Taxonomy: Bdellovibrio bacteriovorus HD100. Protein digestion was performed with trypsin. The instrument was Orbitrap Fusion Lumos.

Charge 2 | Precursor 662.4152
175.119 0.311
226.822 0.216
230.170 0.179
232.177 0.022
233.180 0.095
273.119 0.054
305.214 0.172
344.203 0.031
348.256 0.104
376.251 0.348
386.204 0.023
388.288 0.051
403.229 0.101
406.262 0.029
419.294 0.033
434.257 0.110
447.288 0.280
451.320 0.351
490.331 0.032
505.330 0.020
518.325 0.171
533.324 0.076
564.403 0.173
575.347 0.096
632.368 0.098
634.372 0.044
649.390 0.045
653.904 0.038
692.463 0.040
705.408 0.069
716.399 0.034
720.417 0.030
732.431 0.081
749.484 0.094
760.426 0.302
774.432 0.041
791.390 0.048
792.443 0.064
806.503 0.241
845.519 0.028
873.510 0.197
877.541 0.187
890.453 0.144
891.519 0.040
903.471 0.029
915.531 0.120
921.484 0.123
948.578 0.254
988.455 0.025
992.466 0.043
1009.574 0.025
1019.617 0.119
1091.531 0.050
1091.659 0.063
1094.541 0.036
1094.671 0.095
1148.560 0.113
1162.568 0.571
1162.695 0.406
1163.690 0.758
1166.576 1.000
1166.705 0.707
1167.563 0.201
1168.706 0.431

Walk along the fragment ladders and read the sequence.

Taking the precursor at m/z 662.4152 with its charge of 2+, we get a neutral mass of 1322.816 Da.

y fragments, read from the C-terminus, starting with one water and one proton (19.018):
y1 451.320: +432.302 = K(+304.21)
y2 564.403: +113.083 = L/I
y3 692.463: +128.060 = Q
y4 749.484: +57.021 = G
y5 806.503: +57.019 = G
y6 877.541: +71.038 = A
y7 948.578: +71.037 = A
Step from the final y ion to the whole peptide (MH+): 375.25 = A with the terminal +304.21

b ladder, read from the N-terminal end, beginning with a proton (1.007):
b1 376.251: +375.244 = A with the terminal +304.21
b2 447.288: +71.037 = A
b3 518.325: +71.037 = A
b4 575.347: +57.022 = G
b5 632.368: +57.021 = G
b6 760.426: +128.058 = Q
b7 873.510: +113.084 = L/I
Subtract the last b ion from the whole peptide (MH+, less water): 432.30 = K(+304.21)

The matching sequence is [TMTpro]-AAAGGQLK[TMTpro], which has a calculated mass of 1322.817 Da. These steps cannot tell L from I.

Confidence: very high
What each peak is: {"cleaved tag": 305.214, "a1": 348.256, "b1": 376.251, "a2": 419.294, "b2": 447.288, "y1": 451.320, "a3": 490.331, "b3": 518.325, "y2": 564.403, "b4": 575.347, "b5": 632.368, "precursor-NH3 2+": 653.904, "y3": 692.463, "a6": 732.431, "y4": 749.484, "b6": 760.426, "y5": 806.503, "a7": 845.519, "b7": 873.510, "y6": 877.541, "y7": 948.578}
Another precursor seems to contribute: [TMTpro]-EVTASEIDR/2 at m/z 662.36, with y1 175.119, y3 403.229, b2 533.324, b3 634.372, b4 705.408, y7 791.390, b5 792.443, y8 890.453, b6 921.484